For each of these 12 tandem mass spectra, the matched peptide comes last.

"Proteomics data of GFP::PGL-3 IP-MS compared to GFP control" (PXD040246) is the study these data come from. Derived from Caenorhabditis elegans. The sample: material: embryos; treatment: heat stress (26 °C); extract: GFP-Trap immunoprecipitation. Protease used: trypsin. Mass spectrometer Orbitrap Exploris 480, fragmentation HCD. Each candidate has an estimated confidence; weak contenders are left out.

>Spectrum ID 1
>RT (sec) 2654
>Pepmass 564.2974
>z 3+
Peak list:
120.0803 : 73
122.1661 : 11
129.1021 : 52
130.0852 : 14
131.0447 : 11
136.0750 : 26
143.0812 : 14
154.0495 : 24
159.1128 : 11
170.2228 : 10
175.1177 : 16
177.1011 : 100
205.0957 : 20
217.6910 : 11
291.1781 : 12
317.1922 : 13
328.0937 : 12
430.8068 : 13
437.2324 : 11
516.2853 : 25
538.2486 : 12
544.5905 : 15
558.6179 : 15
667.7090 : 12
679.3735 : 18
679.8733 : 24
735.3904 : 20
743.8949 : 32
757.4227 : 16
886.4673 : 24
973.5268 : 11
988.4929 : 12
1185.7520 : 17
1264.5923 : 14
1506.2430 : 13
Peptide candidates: {"GFETELKELQAQAAR": 0.99}
Mass error: +1.0 ppm
Bond coverage: 7 of 14
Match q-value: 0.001
Source protein: Intermediate filament protein ifa-2 (mua-6, O02365)
Location: 250-264
Ion assignments: y1 at 175.1177; y3 at 317.1922; y5 at 516.2853; y7 at 757.4227; y8 at 886.4673; y12++ at 679.3735; y13++ at 743.8949; b2 at 205.0957; a2 at 177.1011; parent-NH3+++ at 558.6179; AA internal at 143.0812; Imm-F at 120.0803; y12++ isotope at 679.8733

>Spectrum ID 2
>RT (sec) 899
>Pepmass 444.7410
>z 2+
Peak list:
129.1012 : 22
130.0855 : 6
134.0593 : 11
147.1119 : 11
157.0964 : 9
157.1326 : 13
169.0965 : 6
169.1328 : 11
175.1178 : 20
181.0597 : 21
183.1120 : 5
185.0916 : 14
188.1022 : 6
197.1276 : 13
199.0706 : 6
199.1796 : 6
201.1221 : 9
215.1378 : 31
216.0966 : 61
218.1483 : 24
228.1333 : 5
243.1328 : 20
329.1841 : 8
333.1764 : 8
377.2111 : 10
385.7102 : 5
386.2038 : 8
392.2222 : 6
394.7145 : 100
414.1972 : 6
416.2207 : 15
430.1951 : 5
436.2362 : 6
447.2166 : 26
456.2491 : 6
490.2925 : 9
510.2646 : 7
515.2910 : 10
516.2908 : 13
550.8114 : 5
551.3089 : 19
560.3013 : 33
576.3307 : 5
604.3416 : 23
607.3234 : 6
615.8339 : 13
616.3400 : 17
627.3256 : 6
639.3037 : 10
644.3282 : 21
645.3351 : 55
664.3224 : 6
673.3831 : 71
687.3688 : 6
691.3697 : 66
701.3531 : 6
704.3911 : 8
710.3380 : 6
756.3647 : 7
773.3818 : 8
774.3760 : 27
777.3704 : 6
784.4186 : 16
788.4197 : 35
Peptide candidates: {"SQLINDAK": 0.99}
Mass error: -4.3 ppm
Bond coverage: 6 of 7
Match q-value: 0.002
Source protein: mRNA cap guanine-N(7) methyltransferase (tag-72, Q9XVS1)
Location: 38-45
Ion assignments: y1 at 147.1119; y2 at 218.1483; y3 at 333.1764; y4 at 447.2166; y5 at 560.3013; y6 at 673.3831; b2 at 216.0966; y1-H2O at 129.1012; y1-NH3 at 130.0855; y2-NH3 at 201.1221; y4-NH3 at 430.1951; y7-NH3 at 784.4186; y7-H2O++ at 392.2222; b2-NH3 at 199.0706; a2 at 188.1022; INDA internal at 414.1972

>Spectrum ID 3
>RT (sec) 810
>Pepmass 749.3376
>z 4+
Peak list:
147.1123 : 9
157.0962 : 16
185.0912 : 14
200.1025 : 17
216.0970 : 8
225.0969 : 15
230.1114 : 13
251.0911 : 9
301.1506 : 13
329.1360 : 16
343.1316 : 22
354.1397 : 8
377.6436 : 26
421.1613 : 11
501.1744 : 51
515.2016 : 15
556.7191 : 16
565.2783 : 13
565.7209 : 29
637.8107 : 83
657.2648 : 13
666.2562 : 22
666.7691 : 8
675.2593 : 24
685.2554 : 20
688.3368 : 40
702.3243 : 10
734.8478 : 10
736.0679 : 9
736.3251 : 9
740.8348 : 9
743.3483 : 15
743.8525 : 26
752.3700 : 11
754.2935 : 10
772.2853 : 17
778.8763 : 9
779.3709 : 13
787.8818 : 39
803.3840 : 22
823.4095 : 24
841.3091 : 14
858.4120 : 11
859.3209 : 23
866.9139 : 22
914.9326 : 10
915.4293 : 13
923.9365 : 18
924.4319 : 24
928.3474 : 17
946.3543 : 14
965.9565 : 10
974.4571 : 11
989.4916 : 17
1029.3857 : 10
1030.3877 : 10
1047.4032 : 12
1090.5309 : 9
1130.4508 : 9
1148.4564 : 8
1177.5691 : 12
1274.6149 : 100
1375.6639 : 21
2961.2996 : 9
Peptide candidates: {"HSEM(+15.99)PSSSSTTNSAAQTPSTSVTHSTTEK": 0.99}
Mass error: +1.9 ppm
Bond coverage: 21 of 28
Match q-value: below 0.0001
Source protein: Coronin-7 (pod-1, K8ESK9)
Location: 1005-1033
Ion assignments: y1 at 147.1123; y5 at 565.2783; y7 at 803.3840; y9 at 989.4916; y10 at 1090.5309; y11 at 1177.5691; y12 at 1274.6149; y12++ at 637.8107; y13 at 1375.6639; y13++ at 688.3368; y14++ at 752.3700; y15++ at 787.8818; y16++ at 823.4095; y17++ at 866.9139; y18++ at 923.9365; y19++ at 974.4571; b2 at 225.0969; b3 at 354.1397; b4 at 501.1744; b4++ at 251.0911; b6 at 685.2554; b6++ at 343.1316; b7 at 772.2853; b8 at 859.3209; b9 at 946.3543; b10 at 1047.4032; b11 at 1148.4564; b13++ at 675.2593; y14-H2O++ at 743.3483; y14-NH3++ at 743.8525; y15-H2O++ at 778.8763; y15-NH3++ at 779.3709; y17-NH3++ at 858.4120; y18-H2O++ at 914.9326; y18-NH3++ at 915.4293; y19-NH3++ at 965.9565; b7-H2O++ at 377.6436; b8-H2O at 841.3091; b8-H2O++ at 421.1613; b9-H2O at 928.3474; b10-H2O at 1029.3857; b10-H2O++ at 515.2016; b11-H2O at 1130.4508; b11-H2O++ at 565.7209; b13-H2O++ at 666.2562; a6 at 657.2648; PS-CO internal at 157.0962; PS internal at 185.0912; AQ internal at 200.1025; TN internal at 216.0970; QT internal at 230.1114; AQT internal at 301.1506; y18++ isotope at 924.4319; b10-H2O isotope at 1030.3877

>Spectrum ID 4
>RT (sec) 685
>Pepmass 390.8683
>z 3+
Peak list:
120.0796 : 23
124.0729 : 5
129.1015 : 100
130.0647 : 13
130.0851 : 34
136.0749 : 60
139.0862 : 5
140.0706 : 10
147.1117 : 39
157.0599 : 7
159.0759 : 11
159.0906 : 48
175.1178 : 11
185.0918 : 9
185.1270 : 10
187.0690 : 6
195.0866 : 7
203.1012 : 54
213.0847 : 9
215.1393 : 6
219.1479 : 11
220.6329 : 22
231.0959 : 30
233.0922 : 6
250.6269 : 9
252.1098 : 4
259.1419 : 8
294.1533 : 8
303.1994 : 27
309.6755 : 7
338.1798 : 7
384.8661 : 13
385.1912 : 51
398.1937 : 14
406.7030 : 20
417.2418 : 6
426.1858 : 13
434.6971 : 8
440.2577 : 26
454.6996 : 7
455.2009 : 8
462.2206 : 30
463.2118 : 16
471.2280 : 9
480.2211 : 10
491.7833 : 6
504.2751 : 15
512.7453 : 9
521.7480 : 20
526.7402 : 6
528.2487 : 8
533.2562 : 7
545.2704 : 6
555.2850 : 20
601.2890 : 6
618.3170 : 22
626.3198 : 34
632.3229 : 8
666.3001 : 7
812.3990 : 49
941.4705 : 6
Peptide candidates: {"KTEWADHGVK": 0.99}
Mass error: +0.1 ppm
Bond coverage: 9 of 9
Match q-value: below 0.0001
Source protein: RNA/RNP complex-1-interacting phosphatase homolog (pir-1, Q22707)
Location: 98-107
Ion assignments: y1 at 147.1117; y3 at 303.1994; y4 at 440.2577; y4++ at 220.6329; y5 at 555.2850; y6 at 626.3198; y7 at 812.3990; y7++ at 406.7030; y8++ at 471.2280; y9++ at 521.7480; b4 at 545.2704; b7++ at 434.6971; b8++ at 463.2118; b9++ at 512.7453; y1-H2O at 129.1015; y1-NH3 at 130.0851; y7-NH3++ at 398.1937; y8-H2O++ at 462.2206; b4-NH3 at 528.2487; b7-NH3++ at 426.1858; b8-NH3++ at 454.6996; parent-H2O+++ at 384.8661; parent-NH3+++ at 385.1912; AD-CO internal at 159.0759; AD internal at 187.0690; HG internal at 195.0866; TE-CO internal at 203.1012; TE-H2O internal at 213.0847; TE internal at 231.0959; HGV internal at 294.1533; Imm-W at 159.0906; b8-NH3++ isotope at 455.2009

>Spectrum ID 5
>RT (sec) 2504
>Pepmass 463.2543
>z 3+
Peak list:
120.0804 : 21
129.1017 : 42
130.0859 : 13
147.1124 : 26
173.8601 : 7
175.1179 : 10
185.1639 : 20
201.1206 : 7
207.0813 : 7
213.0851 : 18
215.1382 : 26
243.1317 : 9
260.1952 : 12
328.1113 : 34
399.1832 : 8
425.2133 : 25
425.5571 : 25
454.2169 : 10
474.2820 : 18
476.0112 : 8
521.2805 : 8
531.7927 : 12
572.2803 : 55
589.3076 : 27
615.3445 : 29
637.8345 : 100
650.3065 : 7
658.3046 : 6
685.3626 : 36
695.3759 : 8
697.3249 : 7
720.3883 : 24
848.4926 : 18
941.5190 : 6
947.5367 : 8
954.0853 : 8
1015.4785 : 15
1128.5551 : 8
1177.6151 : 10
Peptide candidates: {"IPDDVKDLTMLK": 0.99}
Mass error: -1.3 ppm
Bond coverage: 8 of 11
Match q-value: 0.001
Source protein: Disease resistance R13L4/SHOC-2-like LRR domain-containing protein (CELE_ZK546.2, Q23526)
Location: 33-44
Ion assignments: y1 at 147.1124; y2 at 260.1952; y6 at 720.3883; y7 at 848.4926; y8++ at 474.2820; y9++ at 531.7927; y10 at 1177.6151; y10++ at 589.3076; y11++ at 637.8345; y11+++ at 425.5571; b10 at 1128.5551; y1-H2O at 129.1017; y1-NH3 at 130.0859; PDD internal at 328.1113

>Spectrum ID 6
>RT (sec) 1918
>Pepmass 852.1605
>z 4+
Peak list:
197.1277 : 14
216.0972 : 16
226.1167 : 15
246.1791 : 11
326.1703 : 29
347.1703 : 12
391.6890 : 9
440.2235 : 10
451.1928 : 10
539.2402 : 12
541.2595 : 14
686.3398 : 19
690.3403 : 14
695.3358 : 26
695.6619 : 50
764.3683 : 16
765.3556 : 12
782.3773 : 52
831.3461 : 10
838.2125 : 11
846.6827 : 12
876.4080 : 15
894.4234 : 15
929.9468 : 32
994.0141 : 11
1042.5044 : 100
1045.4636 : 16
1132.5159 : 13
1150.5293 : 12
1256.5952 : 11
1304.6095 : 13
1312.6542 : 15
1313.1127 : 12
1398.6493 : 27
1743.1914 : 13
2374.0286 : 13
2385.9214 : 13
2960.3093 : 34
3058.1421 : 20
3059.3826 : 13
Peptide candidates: {"QNGPAATAAPVESQPQASSSKPQQPEEWEEVK": 0.90}
Mass error: +0.2 ppm
Bond coverage: 8 of 31
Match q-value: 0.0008
Source protein: La-related protein 1 (larp-1, D5MCN2)
Location: 686-717
Ion assignments: y2 at 246.1791; y5 at 690.3403; y8 at 1045.4636; y11 at 1398.6493; y15++ at 894.4234; y16++ at 929.9468; y18++ at 1042.5044; y18+++ at 695.3358; b9 at 782.3773; b5-NH3 at 451.1928; b9-H2O at 764.3683; b9-NH3 at 765.3556; b14-H2O at 1304.6095; PV internal at 197.1277; SQ internal at 216.0972; QP internal at 226.1167; PVE internal at 326.1703; PVESQ internal at 541.2595

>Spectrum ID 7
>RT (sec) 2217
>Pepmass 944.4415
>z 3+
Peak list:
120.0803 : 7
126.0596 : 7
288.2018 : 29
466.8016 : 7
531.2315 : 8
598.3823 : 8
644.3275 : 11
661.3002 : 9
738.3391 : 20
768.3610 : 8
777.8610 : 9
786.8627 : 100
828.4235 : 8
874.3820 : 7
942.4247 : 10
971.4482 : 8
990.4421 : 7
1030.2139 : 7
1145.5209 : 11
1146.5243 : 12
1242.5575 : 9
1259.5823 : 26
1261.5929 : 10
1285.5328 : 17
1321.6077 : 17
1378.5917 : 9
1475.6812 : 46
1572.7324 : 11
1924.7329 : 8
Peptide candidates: {"IPSTSSAPSTSENPPGPSFNSEDAADIR": 0.90}
Mass error: +4.7 ppm
Bond coverage: 8 of 27
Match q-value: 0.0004
Ion assignments: y2 at 288.2018; y9 at 990.4421; y12 at 1321.6077; y12++ at 661.3002; y14 at 1475.6812; y14++ at 738.3391; y15 at 1572.7324; y15++ at 786.8627; b7 at 644.3275; b9 at 828.4235; b12 at 1145.5209; b13 at 1259.5823; y15-H2O++ at 777.8610; b13-NH3 at 1242.5575; Imm-F at 120.0803; b12 isotope at 1146.5243

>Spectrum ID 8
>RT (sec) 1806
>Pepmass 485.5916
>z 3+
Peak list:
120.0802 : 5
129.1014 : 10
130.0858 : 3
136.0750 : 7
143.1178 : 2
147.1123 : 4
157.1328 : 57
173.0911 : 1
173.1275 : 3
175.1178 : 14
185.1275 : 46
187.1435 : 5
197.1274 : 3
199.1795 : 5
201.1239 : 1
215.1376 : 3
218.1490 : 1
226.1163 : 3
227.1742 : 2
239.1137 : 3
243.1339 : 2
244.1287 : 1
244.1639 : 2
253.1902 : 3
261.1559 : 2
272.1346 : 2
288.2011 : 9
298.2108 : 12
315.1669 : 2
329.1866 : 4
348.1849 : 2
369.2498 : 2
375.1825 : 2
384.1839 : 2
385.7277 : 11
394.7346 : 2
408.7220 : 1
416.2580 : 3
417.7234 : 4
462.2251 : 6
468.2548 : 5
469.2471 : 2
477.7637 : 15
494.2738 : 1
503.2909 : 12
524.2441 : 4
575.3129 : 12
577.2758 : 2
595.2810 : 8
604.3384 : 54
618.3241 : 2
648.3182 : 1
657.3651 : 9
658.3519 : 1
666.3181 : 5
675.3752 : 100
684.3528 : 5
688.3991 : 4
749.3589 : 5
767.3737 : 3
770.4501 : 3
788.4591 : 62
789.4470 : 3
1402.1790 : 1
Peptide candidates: {"HTLDGAATLLNSNK": 0.90}
Mass error: +0.3 ppm
Bond coverage: 10 of 13
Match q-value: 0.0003
Source protein: MOB-like protein phocein (mob-4, P34349)
Location: 127-140
Ion assignments: y1 at 147.1123; y2 at 261.1559; y3 at 348.1849; y4 at 462.2251; y5 at 575.3129; y6 at 688.3991; y7 at 789.4470; b2 at 239.1137; b5 at 524.2441; b6 at 595.2810; b7 at 666.3181; b8 at 767.3737; b8++ at 384.1839; y1-H2O at 129.1014; y1-NH3 at 130.0858; y2-NH3 at 244.1287; b6-H2O at 577.2758; b7-H2O at 648.3182; b8-H2O at 749.3589; b8-H2O++ at 375.1825

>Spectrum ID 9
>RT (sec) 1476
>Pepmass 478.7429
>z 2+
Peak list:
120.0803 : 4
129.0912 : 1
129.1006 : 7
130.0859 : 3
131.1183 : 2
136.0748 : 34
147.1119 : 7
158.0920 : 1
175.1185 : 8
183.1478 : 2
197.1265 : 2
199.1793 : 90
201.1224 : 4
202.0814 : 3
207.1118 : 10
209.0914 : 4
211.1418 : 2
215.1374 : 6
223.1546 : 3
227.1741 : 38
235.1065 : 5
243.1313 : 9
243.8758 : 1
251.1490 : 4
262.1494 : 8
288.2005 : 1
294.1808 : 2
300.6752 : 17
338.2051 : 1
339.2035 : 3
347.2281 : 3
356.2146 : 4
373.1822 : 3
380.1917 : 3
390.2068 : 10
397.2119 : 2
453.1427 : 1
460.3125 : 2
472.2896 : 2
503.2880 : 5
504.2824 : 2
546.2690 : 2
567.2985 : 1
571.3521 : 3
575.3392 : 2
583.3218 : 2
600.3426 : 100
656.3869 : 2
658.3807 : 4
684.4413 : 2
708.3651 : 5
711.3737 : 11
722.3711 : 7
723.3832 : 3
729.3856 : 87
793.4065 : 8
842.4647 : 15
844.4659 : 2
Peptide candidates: {"YAM(+15.99)DISIK": 0.90}
Mass error: +2.9 ppm
Bond coverage: 6 of 7
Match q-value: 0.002
Source protein: Poly(U)-binding-splicing factor rnp-6 (rnp-6, Q9N3S4)
Location: 67-74
Ion assignments: y1 at 147.1119; y3 at 347.2281; y4 at 460.3125; y5 at 575.3392; y6 at 722.3711; y7 at 793.4065; y7++ at 397.2119; b2 at 235.1065; y1-H2O at 129.1006; y1-NH3 at 130.0859; a2 at 207.1118; Imm-Y at 136.0748

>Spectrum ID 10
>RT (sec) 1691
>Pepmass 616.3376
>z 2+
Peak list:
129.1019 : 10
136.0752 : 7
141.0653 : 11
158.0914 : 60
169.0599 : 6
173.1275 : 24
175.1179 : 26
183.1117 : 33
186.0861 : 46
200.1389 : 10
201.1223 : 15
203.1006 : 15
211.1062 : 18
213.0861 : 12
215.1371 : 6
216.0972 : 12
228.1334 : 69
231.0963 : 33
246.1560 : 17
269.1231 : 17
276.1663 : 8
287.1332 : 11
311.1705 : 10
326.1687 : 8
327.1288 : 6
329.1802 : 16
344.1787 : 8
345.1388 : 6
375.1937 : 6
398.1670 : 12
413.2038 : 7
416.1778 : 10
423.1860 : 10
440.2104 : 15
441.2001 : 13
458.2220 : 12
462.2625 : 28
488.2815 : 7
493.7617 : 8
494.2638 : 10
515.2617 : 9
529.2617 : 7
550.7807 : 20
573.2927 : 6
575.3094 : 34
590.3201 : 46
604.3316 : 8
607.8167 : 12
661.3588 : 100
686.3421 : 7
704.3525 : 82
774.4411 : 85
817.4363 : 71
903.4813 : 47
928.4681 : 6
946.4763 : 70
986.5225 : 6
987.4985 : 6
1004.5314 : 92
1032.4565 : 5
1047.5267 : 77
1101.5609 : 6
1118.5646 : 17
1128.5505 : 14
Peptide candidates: {"LNTELAQSVTR": 0.99}
Mass error: +3.1 ppm
Bond coverage: 9 of 10
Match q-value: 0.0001
Source protein: CIP2A N-terminal domain-containing protein (cip-2a, A0A0K3AQW3)
Location: 792-802
Ion assignments: y1 at 175.1179; y2 at 276.1663; y4 at 462.2625; y5 at 590.3201; y6 at 661.3588; y7 at 774.4411; y8 at 903.4813; y9 at 1004.5314; y10 at 1118.5646; b2 at 228.1334; b3 at 329.1802; b4 at 458.2220; y1-NH3 at 158.0914; y5-NH3 at 573.2927; y9-H2O at 986.5225; y9-NH3 at 987.4985; y9-H2O++ at 493.7617; y10-H2O++ at 550.7807; b2-NH3 at 211.1062; b3-H2O at 311.1705; b4-H2O at 440.2104; b4-NH3 at 441.2001; a2 at 200.1389; parent-NH3++ at 607.8167; VT-CO internal at 173.1275; VT-H2O internal at 183.1117; VT internal at 201.1223; TE-CO internal at 203.1006; TE-H2O internal at 213.0861; NT internal at 216.0972; TE internal at 231.0963; AQS-H2O internal at 269.1231; AQS internal at 287.1332; TEL-H2O internal at 326.1687; NTE-H2O internal at 327.1288; TEL internal at 344.1787; NTE internal at 345.1388; y9-H2O++ isotope at 494.2638

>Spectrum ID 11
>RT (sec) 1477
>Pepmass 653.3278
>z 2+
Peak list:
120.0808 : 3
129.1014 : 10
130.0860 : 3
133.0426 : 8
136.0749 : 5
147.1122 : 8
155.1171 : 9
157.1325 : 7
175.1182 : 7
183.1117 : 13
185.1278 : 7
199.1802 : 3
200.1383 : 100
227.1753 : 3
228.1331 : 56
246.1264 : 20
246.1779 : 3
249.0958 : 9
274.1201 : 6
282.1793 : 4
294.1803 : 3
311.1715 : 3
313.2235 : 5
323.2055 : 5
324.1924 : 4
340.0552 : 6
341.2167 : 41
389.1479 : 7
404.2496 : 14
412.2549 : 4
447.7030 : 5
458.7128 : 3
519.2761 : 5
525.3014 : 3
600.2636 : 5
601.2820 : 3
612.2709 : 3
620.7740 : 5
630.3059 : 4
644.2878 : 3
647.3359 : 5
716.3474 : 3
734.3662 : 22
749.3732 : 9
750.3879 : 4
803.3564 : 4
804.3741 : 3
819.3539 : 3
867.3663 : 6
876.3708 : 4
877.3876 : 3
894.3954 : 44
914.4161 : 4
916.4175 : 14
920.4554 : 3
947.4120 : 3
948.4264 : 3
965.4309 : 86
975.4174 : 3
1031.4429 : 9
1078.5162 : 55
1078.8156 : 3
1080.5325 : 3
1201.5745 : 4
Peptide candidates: {"NLLAC(+57.02)SQDGTVK": 0.99}
Mass error: +1.2 ppm
Bond coverage: 9 of 11
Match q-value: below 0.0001
Source protein: Protein HIRA (hira-1, Q09589)
Location: 339-350
Ion assignments: y1 at 147.1122; y2 at 246.1779; y4 at 404.2496; y5 at 519.2761; y6 at 647.3359; y7 at 734.3662; y8 at 894.3954; y8++ at 447.7030; y9 at 965.4309; y10 at 1078.5162; b2 at 228.1331; b3 at 341.2167; b4 at 412.2549; y1-H2O at 129.1014; y1-NH3 at 130.0860; y6-NH3 at 630.3059; b3-H2O at 323.2055; b3-NH3 at 324.1924; a2 at 200.1383; a3 at 313.2235; LA-CO internal at 157.1325; LA internal at 185.1278; LL-CO internal at 199.1802; LL internal at 227.1753; Imm-C(cam) at 133.0426

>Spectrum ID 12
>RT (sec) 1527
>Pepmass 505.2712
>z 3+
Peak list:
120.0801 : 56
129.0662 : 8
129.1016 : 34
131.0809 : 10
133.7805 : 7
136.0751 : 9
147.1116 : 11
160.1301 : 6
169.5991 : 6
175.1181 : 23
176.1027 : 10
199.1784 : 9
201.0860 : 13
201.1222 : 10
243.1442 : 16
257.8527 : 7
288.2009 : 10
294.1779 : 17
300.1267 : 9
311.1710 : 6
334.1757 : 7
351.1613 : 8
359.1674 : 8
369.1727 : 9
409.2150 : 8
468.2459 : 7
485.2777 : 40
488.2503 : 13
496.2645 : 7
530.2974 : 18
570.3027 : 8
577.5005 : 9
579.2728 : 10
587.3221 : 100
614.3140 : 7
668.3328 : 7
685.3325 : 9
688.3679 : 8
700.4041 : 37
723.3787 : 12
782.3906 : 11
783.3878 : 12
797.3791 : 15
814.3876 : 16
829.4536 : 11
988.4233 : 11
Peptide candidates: {"QKEVEAELGNQLR": 0.99}
Mass error: +1.4 ppm
Bond coverage: 8 of 12
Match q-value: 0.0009
Source protein: WW domain-containing protein (tcer-1, Q95PX7)
Location: 688-700
Ion assignments: y1 at 175.1181; y2 at 288.2009; y4 at 530.2974; y5 at 587.3221; y6 at 700.4041; y7 at 829.4536; b4 at 485.2777; b4++ at 243.1442; b5 at 614.3140; b7 at 814.3876; y5-NH3 at 570.3027; b2-H2O++ at 120.0801; b3-NH3 at 369.1727; b4-NH3 at 468.2459; b6-NH3 at 668.3328; b6-H2O++ at 334.1757; b7-NH3 at 797.3791; EA internal at 201.0860; GNQ internal at 300.1267